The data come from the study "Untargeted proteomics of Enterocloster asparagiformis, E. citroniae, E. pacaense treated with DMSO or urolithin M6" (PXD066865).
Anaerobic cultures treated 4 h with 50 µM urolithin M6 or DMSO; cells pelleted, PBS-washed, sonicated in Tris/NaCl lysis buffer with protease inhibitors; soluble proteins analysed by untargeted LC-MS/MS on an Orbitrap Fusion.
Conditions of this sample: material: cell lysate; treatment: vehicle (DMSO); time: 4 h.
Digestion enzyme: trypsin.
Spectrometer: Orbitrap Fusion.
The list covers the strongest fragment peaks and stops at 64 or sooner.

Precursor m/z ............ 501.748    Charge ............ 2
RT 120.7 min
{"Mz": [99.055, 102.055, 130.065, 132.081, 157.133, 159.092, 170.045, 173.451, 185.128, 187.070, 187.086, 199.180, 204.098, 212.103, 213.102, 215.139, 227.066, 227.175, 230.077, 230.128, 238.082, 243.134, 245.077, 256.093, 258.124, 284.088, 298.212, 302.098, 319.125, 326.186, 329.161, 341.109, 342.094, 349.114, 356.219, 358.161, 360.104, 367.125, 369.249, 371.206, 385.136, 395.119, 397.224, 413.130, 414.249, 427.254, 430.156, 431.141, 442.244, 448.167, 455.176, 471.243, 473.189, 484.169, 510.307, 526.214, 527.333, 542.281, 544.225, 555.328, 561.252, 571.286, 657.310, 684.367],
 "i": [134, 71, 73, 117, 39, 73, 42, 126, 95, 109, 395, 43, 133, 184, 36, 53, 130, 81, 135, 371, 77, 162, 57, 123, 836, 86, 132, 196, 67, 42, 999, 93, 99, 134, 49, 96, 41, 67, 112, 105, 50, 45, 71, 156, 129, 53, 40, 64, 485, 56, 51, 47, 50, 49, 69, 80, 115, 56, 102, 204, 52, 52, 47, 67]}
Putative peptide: AWALLEDNA (confidence 99%)
Monoisotopic mass: 1001.4818 Da | Cleavages seen: 6 of 8 | Protein: Sugar phosphate isomerase/epimerase (ABID13_002833, A0A3E2VS48) | Protein positions: 290-298
Labelled peaks:
ion	m/z
y2 +NA	204.098
y3 +D	319.125
y4 +E	448.167
y5 +L	561.252
b2 +AW	258.124
b3 +A	329.161
b4 +L	442.244
b5 +L	555.328
b6 +E	684.367
y2-NH3	187.070
y3-NH3	302.098
y4-H2O	430.156
y4-NH3	431.141
y5-NH3	544.225
y6-NH3	657.310
a2	230.128
a4	414.249
a5	527.333
int(AL-CO)	157.133
int(AL)	185.128
int(LL-CO)	199.180
int(LE-CO)	215.139
int(ED-H2O)	227.066
int(LL)	227.175
int(DN)	230.077
int(LE)	243.134
int(ED)	245.077
int(ALL)	298.212
int(LLE)	356.219
int(LED)	358.161
int(WAL)	371.206
int(ALLE)	427.254
int(LLED)	471.243
imm. E	102.055
imm. W	159.092